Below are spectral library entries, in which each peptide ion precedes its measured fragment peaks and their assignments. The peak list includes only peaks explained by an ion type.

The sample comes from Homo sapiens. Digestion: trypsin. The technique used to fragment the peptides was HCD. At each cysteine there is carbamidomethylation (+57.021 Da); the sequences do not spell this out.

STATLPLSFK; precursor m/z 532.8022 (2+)
	120.08  1.00 = Imm-F
	129.10  0.24 = y1-18
	130.09  0.09 = y1-17
	147.11  0.17 = y1
	161.09  0.21 = a2
	171.08  0.26 = b2-18
	189.09  0.16 = b2
	242.11  0.14 = b3-18
	294.18  0.06 = y2
	343.16  0.07 = b4-18
	381.21  0.10 = y3
	591.35  0.52 = y5
	704.43  0.11 = y6
	805.48  0.18 = y7
	876.52  0.26 = y8
P(correct): 0.99

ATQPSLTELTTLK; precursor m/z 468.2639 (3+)
	101.07  0.60 = Imm-Q
	102.06  0.38 = Imm-E
	129.10  0.68 = y1-18
	130.09  0.46 = y1-17
	145.10  0.45 = a2
	147.11  0.74 = y1
	155.08  0.39 = b2-18
	173.09  0.44 = b2
	185.09  0.34 = int(PS)
	187.14  0.22 = int(LT-28)
	197.13  0.22 = int(LT-18)
	203.10  0.27 = int(TT)
	215.14  0.20 = int(LT)
	230.11  0.19 = int(TQ)
	231.10  0.28 = int(TE)
	260.20  0.39 = y2
	280.16  0.22 = int(PSL-18)
	283.14  0.57 = b3-18
	298.18  0.41 = int(PSL)
	301.15  0.25 = b3
	361.24  0.44 = y3
	462.29  0.88 = y4
	542.82  0.21 = y10-18^2
	575.38  1.00 = y5
	580.31  0.20 = b6-18
	606.85  0.17 = y11-18^2
	686.41  0.25 = y6-18
	704.42  0.76 = y6
	805.47  0.57 = y7
P(correct): 0.99